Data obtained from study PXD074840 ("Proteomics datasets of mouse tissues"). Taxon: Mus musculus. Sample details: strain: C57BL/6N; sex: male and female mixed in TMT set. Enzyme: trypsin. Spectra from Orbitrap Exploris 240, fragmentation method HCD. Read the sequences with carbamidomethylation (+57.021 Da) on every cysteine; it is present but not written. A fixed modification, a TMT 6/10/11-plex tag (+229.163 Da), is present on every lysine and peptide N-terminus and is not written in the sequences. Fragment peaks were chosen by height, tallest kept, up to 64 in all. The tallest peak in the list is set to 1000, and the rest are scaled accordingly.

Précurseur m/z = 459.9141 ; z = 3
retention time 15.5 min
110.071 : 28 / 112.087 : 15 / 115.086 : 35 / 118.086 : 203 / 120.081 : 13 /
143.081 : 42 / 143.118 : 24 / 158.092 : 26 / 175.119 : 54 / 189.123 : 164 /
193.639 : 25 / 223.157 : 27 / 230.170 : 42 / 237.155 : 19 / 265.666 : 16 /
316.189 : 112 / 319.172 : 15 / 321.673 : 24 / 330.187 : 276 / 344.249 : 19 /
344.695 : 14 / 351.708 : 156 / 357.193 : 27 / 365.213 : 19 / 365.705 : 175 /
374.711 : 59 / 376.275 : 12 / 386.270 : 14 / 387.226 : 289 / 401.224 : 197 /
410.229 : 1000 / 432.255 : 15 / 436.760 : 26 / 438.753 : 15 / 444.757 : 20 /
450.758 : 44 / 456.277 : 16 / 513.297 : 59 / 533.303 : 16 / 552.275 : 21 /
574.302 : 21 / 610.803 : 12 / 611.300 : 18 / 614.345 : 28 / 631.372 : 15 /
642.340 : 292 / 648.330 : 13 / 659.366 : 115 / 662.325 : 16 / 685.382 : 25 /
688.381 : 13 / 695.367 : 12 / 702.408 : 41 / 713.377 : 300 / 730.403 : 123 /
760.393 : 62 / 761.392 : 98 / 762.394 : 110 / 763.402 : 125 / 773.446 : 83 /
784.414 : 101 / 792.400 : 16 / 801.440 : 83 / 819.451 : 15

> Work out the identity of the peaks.
y1 +R 175.119
y3 +SG 319.172
y4 +L 432.255
y5 +T 533.303
y6 +D 648.330
b3 +TQD 574.302
b4 +R 730.403
b4^2 365.705
y1-NH3 158.092
b4-NH3 713.377
b4-NH3^2 357.193
a4 702.408
Imm-R-NH3 112.087
intact tag 230.170

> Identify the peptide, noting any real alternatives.
TQDRDTLSGR
How sure: confident

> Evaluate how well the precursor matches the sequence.
Calculated m/z: 459.9143; error: -0.5 ppm.